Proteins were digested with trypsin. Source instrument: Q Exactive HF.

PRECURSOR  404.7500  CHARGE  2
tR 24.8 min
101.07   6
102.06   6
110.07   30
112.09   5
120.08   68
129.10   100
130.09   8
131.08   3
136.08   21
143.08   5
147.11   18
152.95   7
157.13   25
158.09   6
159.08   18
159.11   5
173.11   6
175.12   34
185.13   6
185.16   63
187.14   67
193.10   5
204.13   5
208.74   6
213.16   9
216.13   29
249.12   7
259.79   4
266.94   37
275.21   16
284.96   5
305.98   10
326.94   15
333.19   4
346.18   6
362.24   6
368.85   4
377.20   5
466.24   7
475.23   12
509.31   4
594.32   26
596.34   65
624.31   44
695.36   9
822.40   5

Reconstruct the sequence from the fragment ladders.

The precursor m/z of 404.7500 at charge 2+ translates to a neutral mass of 807.485 Da.

y ions in order from the C-terminus, measured from water plus a proton (19.018):
y1 147.11: +128.09 = K
y2 275.21: +128.10 = K
y3 362.24: +87.03 = S
y4 509.31: +147.07 = F
y5 596.34: +87.03 = S
Gap from the last y ion to MH+: 212.15 = possibly L/I + V

The steps fix <gap 212.15>SFSKK, where a mass stands for residues that they leave open.

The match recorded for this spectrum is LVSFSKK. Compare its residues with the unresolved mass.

Gap 212.15 -> LV (212.152)
The whole peptide comes to 807.485 Da, against 807.485 measured.

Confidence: 98%
Annotation:
ion	m/z
immonium F	120.08
y1-H2O+	129.10
y1-NH3+	130.09
y1+	147.11
a2+	185.16
b2+	213.16
y2+	275.21
y3+	362.24
y4+	509.31
y5+	596.34